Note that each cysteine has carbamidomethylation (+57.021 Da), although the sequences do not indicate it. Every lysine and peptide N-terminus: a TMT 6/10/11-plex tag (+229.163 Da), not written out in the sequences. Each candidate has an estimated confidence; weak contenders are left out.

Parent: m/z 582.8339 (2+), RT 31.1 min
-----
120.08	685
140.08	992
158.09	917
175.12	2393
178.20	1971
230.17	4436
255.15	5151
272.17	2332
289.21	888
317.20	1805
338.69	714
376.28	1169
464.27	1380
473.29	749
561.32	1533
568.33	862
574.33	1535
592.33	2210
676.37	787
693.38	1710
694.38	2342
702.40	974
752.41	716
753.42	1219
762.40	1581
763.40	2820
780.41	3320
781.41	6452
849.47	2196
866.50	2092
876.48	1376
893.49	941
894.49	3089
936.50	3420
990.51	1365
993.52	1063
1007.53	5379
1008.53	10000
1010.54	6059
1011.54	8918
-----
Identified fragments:
175.12 → y(1)
272.17 → y(2)
317.20 → b(1)
464.27 → b(2)
592.33 → b(3)
693.38 → b(4)
780.41 → b(5)
893.49 → b(6)
158.09 → y(1)-NH3
255.15 → y(2)-NH3
762.40 → b(5)-H2O
289.21 → a(1)
752.41 → a(5)
120.08 → imm F
230.17 → whole tag
Putative IDs:
#1 SFQTSLPR: 0.99
Modified residues: only the fixed ones
Molecular formula: C49[13C]4H86N13[15N]O15
Calculated mass: 1163.6502 Da
Mass error: +2.6 ppm
Matched intensity: 31%
Bonds covered: 7 of 7
Species: Mus musculus
Cleavage: one end was not made by the enzyme
Order not shown by the fragments: none

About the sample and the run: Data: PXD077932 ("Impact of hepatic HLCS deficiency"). This sample is of Mus musculus origin. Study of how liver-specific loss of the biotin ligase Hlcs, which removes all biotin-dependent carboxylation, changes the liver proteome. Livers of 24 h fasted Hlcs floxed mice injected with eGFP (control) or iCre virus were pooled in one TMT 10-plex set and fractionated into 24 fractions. Sample conditions: run type: fraction series; material: liver; genotype: Hlcs floxed; time: 24 h fasted; tmt mix: eGFP-injected control and iCre-injected Hlcs liver knockout; fraction: 2. The proteins were cleaved with trypsin. These are HCD spectra acquired on Orbitrap Fusion Lumos.